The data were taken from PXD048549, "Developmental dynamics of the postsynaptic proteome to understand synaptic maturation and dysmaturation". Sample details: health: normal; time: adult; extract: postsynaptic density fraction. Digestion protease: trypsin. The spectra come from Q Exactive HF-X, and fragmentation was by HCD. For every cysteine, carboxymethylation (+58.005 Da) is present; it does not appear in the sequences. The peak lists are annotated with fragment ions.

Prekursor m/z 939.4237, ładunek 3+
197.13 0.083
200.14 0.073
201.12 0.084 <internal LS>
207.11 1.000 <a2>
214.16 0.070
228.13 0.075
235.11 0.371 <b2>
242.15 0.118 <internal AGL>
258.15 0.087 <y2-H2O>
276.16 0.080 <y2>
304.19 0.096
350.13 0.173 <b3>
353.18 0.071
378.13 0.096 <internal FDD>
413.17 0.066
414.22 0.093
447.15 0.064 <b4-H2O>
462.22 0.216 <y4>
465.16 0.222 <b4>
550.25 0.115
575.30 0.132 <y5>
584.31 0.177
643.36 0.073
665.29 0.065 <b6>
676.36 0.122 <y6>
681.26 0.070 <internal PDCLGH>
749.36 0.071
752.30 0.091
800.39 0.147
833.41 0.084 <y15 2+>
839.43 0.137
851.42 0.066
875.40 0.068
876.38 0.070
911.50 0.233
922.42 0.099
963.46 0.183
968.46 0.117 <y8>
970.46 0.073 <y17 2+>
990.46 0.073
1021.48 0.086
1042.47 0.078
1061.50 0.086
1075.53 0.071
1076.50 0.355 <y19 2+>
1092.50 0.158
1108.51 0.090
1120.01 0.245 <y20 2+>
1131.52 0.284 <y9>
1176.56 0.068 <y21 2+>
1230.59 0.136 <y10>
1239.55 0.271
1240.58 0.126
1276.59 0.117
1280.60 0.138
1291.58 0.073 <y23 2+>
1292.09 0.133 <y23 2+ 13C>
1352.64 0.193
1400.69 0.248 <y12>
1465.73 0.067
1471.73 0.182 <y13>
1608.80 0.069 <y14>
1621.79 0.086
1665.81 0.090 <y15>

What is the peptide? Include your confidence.
SFDDLSPDCLGHAGLVYEYTLGEEK
How sure: 99%
Next best: none in contention

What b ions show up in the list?
b2, b3, b4 and b6.

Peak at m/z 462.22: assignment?
The peak at m/z 462.22 is the ion y4, which here means the last 4 residues (GEEK), charge 1+.

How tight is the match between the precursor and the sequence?
Error in ppm: -1.5 (calculated m/z 939.4251).